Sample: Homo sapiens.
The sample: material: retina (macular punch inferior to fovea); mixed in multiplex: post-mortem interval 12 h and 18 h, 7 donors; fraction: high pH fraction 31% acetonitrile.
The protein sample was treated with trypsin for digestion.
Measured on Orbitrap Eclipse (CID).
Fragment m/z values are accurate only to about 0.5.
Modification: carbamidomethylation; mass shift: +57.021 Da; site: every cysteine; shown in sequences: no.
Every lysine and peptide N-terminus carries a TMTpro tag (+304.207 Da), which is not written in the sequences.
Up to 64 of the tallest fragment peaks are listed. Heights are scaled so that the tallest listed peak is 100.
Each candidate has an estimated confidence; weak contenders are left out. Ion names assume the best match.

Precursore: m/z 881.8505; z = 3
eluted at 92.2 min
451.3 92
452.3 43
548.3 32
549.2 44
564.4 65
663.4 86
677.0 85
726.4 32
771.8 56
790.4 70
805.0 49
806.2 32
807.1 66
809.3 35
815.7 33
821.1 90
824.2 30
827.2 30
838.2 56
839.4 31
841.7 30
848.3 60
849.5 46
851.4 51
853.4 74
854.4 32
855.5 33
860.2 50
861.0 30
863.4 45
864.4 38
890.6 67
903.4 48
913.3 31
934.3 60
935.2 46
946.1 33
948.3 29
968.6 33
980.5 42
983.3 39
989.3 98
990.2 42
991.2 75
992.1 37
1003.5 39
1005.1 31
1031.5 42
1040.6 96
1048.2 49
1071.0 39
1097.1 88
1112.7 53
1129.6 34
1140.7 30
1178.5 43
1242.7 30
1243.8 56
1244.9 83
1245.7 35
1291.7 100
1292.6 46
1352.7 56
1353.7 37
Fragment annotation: y1 451.3, b2 549.2, y2 564.4, y3 663.4, y9^2 677.0, b4 790.4, y11^2 807.1, b11^2 821.1, y5 890.6, b5 903.4, b14^2 991.2, b6 1031.5, b15^2 1040.6, y15^2 1048.2, b16^2 1097.1, y7 1140.7, b7 1178.5, b8 1291.7, b8 iso1 1292.6, y9 1352.7, y9 iso1 1353.7
Peptide: EDIQIQFLPDHINIVLK
Conf.: 99%
Lower-ranked matches: nothing close
Molecular formula: C110[13C]14H201N25[15N]4O33
Backbone bonds with an ion: 12 of 16
From protein: NudC domain-containing protein 1 (NUDCD1, Q96RS6)
Protein positions: 300-316
Protein's organism: Homo sapiens
Order not shown by the fragments: E1-D2, I3-Q4, P9-D10, N13-I14